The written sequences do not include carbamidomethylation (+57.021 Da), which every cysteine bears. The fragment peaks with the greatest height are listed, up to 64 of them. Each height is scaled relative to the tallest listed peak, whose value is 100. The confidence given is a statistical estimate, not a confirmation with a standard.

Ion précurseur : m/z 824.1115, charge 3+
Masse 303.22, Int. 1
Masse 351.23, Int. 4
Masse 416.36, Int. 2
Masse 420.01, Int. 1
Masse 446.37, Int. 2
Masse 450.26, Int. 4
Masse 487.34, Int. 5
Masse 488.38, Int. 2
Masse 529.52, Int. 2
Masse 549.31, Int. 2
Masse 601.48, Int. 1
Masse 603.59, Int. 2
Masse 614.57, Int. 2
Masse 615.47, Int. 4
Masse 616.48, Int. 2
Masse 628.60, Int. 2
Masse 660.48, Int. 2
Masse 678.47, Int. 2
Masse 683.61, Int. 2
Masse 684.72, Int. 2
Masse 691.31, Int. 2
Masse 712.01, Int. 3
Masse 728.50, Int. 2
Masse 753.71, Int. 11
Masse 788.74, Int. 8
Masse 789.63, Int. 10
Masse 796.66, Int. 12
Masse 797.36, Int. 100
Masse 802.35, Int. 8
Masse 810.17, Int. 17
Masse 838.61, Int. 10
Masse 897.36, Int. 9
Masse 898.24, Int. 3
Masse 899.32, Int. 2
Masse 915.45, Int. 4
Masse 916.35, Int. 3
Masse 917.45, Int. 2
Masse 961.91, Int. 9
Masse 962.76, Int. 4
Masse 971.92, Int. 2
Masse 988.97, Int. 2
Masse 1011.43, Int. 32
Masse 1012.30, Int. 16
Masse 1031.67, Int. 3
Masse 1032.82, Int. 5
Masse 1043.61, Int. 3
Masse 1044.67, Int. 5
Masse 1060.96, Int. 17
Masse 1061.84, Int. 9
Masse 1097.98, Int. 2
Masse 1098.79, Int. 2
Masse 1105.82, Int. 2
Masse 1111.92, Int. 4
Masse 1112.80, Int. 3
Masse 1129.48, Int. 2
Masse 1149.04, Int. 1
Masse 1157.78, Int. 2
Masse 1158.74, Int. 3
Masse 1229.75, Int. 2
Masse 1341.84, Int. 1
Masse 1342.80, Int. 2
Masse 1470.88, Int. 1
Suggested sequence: (+43.01)-GLHVVEIREECGPLPIVVASPR 80%
Annotation: b_3 at 351.23, b_4 at 450.26, y_6 at 628.60, b_6-H2O at 660.48, b_6 at 678.47, b_12²⁺ at 712.01, y_8 at 838.61, y_16²⁺ at 897.36, y_17²⁺ at 961.91, y_18²⁺ at 1011.43, y_10-NH3 at 1031.67, y_19²⁺ at 1060.96

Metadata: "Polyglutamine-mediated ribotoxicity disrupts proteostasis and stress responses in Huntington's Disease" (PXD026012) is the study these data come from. The study's record names Homo sapiens and Mus musculus. Conditions of this sample: method: CID, ion trap MS/MS peak list (MaxQuant). Proteolytic enzyme: trypsin. MS2 resolution: low (0.5 m/z tolerance).